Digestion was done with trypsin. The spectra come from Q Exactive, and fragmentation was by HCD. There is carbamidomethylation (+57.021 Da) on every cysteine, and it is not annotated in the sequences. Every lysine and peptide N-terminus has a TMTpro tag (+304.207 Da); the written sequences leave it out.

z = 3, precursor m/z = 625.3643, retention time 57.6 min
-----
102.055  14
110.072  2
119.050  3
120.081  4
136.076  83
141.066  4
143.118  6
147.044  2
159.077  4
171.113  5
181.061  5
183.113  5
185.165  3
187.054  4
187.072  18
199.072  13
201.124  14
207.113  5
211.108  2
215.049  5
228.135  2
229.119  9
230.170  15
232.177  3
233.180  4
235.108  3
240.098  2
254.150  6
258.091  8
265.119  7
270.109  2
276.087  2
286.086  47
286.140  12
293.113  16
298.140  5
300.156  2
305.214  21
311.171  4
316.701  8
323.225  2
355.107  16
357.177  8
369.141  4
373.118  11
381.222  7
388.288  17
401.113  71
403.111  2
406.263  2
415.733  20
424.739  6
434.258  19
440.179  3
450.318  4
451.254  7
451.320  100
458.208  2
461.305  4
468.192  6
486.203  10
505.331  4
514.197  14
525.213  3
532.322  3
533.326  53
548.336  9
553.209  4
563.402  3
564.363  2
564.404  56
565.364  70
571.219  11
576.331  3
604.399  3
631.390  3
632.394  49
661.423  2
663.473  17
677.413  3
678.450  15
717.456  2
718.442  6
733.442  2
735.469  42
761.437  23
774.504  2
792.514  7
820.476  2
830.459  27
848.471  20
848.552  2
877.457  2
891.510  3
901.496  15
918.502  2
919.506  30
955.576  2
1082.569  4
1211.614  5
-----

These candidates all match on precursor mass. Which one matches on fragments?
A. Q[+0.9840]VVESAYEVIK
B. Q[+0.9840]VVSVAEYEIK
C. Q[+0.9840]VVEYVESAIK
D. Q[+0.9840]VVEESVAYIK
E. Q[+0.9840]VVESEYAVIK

A, i.e. Q[+0.9840]VVESAYEVIK. The number of matched b and y ions is 13 for A, 5 for B, 6 for C, 6 for D and 9 for E.

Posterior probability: 0.99
Assigned peaks: 102.055 (imm E), 136.076 (imm Y), 141.066 (internal-SA-H2O), 159.077 (internal-SA), 201.124 (internal-VE-CO), 207.113 (internal-AY-CO), 211.108 (internal-VE-H2O), 229.119 (internal-VE), 235.108 (internal-AY), 265.119 (internal-YE-CO), 293.113 (internal-YE), 305.214 (whole tag), 406.263 (a1), 434.258 (b1), 451.320 (y1), 505.331 (a2), 533.326 (b2), 564.404 (y2), 604.399 (a3), 632.394 (b3), 663.473 (y3), 733.442 (a4), 761.437 (b4), 774.504 (y4-H2O), 792.514 (y4), 820.476 (a5), 830.459 (b5-H2O), 848.471 (b5), 891.510 (a6), 901.496 (b6-H2O), 919.506 (b6), 955.576 (y5), 1082.569 (b7), 1211.614 (b8)